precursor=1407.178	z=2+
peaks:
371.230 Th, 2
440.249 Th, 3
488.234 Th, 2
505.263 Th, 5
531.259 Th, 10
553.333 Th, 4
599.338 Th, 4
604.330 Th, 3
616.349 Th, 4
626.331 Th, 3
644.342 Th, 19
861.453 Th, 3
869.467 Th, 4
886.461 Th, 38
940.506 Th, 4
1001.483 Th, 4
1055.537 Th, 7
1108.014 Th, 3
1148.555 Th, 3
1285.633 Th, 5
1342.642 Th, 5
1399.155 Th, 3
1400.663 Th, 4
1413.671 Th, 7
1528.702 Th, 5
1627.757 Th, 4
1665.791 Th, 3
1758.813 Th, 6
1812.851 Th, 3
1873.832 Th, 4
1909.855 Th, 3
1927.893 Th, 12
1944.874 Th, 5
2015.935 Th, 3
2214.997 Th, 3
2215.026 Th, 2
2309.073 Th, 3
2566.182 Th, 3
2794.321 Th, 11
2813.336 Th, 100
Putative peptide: LKELDAQAADMVDAGHFDPNAVQETK
Chance of being right: 0.99
Modifications: none | Elemental formula: C120H189N33O43S | Monoisotopic mass: 2812.3338 Da | Intensity explained: 80% | Bond coverage: 17 of 25 | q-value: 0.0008 | Protein match: Spectrin beta chain (NEMVEDRAFT_v1g165235, A7S1C0) | Species: Nematostella vectensis | Measured neutral mass: 2812.341 Da
Explained peaks: 371.230 b3; 488.234 y4-NH3; 505.263 y4; 599.338 b5; 604.330 y5; 869.467 b8; 886.461 y8; 940.506 b9; 1001.483 y9; 1055.537 b10; 1108.014 y21^2; 1148.555 y10; 1285.633 b12; 1342.642 y12; 1400.663 b13; 1413.671 y13; 1528.702 b15; 1627.757 y15; 1665.791 b16; 1758.813 y16; 1812.851 b17; 1873.832 y17; 1909.855 b18-H2O; 1927.893 b18; 1944.874 y18; 2015.935 y19; 2214.997 y21; 2309.073 b22; 2566.182 b24; 2813.336 parent

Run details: Sample from Nematostella vectensis. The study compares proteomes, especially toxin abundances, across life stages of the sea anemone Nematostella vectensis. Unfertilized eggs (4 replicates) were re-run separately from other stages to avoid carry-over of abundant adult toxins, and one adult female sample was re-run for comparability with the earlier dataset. Proteolytic enzyme: trypsin. Mass spectrometer: Q Exactive. These are deconvoluted peaks, so an ion of higher charge, the precursor included, can appear at its 1+ m/z.